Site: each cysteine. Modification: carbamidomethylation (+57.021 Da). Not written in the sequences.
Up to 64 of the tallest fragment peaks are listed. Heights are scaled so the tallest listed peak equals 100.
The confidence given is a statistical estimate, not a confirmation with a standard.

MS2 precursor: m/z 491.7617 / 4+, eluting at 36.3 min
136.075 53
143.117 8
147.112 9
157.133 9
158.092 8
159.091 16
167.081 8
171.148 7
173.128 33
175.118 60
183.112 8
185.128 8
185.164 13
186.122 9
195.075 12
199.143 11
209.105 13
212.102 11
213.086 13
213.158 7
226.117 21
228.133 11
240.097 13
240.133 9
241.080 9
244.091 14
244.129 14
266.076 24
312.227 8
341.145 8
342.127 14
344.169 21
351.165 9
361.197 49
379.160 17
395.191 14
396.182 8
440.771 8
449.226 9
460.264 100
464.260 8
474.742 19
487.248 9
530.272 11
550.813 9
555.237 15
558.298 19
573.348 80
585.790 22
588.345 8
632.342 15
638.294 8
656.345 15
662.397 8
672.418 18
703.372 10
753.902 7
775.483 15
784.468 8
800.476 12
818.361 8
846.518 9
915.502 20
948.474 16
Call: QETVDKYGKDQVLVWR
Reliability: confident, 99%
Mods: none
Elemental formula: C88H138N24O27
Theoretical neutral mass: 1963.0163 Da
Error: +0.7 ppm
Explained intensity: 57%
Bond coverage: 10 of 15
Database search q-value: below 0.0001
Source protein: Phosphoglycerate mutase (PGAM_6, B7FU06)
Residues: 127-142
Measured neutral mass: 1963.018 Da
Identified fragments: 175.118 (y1) | 361.197 (y2) | 460.264 (y3) | 573.348 (y4) | 672.418 (y5) | 800.476 (y6) | 915.502 (y7) | 550.813 (y9(2+)) | 632.342 (y10(2+)) | 753.902 (y12(2+)) | 158.092 (y1-17) | 344.169 (y2-17) | 240.097 (b2-18) | 241.080 (b2-17) | 341.145 (b3-18) | 342.127 (b3-17) | 555.237 (b5-18) | 638.294 (b11-17(2+)) | 185.164 (internal VL-28) | 186.122 (internal GK) | 213.158 (internal VL) | 228.133 (internal QV) | 244.091 (internal DQ) | 244.129 (internal DK) | 312.227 (internal VLV) | 136.075 (Y immonium) | 159.091 (W immonium)

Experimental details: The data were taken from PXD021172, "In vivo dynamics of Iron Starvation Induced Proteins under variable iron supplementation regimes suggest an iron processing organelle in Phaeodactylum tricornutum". The sample derives from Phaeodactylum tricornutum. Digestion was done with trypsin. Mass spectrometer: Q Exactive Plus.